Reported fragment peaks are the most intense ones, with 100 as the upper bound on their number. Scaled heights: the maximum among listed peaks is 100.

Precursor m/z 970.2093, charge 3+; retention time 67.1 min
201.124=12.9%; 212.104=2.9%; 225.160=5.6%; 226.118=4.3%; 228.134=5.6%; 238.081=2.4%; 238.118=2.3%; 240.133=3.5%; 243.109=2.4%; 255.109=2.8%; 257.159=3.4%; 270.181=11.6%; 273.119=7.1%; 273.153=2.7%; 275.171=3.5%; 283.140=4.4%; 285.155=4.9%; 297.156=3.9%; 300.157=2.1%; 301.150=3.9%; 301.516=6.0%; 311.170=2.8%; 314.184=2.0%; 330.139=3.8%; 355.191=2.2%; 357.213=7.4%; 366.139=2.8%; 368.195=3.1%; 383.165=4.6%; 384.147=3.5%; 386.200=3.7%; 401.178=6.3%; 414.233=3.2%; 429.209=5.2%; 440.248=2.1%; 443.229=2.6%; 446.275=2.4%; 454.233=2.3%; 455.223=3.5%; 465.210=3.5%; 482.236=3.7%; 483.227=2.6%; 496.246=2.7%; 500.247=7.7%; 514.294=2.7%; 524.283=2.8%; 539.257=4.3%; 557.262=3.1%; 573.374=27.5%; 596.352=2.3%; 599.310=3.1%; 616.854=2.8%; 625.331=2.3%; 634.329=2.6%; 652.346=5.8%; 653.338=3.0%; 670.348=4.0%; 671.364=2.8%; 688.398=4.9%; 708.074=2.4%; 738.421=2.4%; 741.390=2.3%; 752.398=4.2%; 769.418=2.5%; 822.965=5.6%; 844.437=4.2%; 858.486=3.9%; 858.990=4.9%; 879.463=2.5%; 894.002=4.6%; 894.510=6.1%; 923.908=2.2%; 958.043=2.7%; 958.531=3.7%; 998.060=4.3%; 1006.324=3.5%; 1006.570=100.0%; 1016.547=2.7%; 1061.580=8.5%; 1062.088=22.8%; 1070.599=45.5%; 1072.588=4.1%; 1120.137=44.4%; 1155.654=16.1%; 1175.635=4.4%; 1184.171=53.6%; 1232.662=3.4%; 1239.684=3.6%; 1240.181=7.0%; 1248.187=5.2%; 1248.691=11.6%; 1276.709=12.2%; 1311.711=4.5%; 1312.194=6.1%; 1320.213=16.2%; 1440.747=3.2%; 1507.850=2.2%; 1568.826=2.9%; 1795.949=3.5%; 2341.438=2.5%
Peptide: GVISGQGAVQPQAAGLLEQIFRDTVVVR
Conf.: secure
Backbone bonds with an ion: 15 of 27
Measured neutral mass: 2907.606 Da
Residues whose order the peaks leave open: G1-I3, G15-E18, Q19-R22, T24-R28
Annotation: 1006.57: y18^2, 1184.17: y22^2, 1070.60: y19^2, 1120.14: y20^2, 573.37: y5, 1062.09: y19-17^2, 1320.21: y25^2, 1155.65: y21^2, 201.12: internal IS, 1276.71: y24^2, 270.18: b3, 1248.69: y23^2+i, 1061.58: y19-18^2, 357.21: b4, 273.12: internal SGQ, 1240.18: y23-17^2+i, 894.51: y16^2+i, 652.35: b8-18, 822.97: y14^2, 228.13: internal VQ, 1248.19: y23^2, 688.40: y6, 858.99: y15^2+i, 894.00: y16^2, 1311.71: y25-17^2, 1175.64: b13-18, 998.06: y18-17^2, 226.12: internal QP, 752.40: b9-17, 670.35: b8, 858.49: y15^2, 297.16: internal PQA, 330.14: internal SGQG, 386.20: internal ISGQ, 1239.68: y23-17^2, 257.16: y2-17, 414.23: b5, 599.31: b7, 368.20: internal PQAA, 653.34: b8-17, 255.11: internal SGQ-18, 616.85: y10^2, 524.28: b6-18, 671.36: y6-17, 958.04: y17^2, 769.42: b9, 879.46: b10-18, 243.11: internal GQG

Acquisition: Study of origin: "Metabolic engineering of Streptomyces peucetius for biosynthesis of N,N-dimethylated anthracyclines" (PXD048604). The sample was prepared from Streptomyces peucetius subsp. caesius. Digestion: trypsin. The peptide ions were fragmented by HCD; the mass spectrometer was Q Exactive HF.